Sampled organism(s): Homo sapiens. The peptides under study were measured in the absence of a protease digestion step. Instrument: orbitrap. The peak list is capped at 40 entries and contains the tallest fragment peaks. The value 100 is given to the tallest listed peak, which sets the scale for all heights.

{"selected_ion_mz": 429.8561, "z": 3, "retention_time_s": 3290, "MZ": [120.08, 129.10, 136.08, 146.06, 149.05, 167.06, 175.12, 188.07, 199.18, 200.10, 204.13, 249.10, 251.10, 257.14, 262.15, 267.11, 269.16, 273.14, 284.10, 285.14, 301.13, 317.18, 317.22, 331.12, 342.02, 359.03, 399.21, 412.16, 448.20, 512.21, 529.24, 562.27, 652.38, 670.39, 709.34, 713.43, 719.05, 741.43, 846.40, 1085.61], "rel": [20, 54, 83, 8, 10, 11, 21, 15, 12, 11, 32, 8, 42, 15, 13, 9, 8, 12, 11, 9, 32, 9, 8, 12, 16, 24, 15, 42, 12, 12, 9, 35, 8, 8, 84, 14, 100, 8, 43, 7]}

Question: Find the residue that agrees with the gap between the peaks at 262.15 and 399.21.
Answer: A difference of 137.06 is observed; it matches histidine (H), residue mass 137.06.

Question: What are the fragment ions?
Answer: y1 at 175.12 | y2 at 262.15 | y3 at 399.21 | y4 at 562.27 | y5 at 709.34 | y6 at 846.40 | a2 at 251.10 | int YHF at 448.20 | imm F at 120.08 | imm Y at 136.08

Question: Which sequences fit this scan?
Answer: DYYHFYHSR
P(correct): 99%

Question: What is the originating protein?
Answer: Proprotein convertase subtilisin/kexin type 5 (PCSK5, Q92824), residues 70 to 78.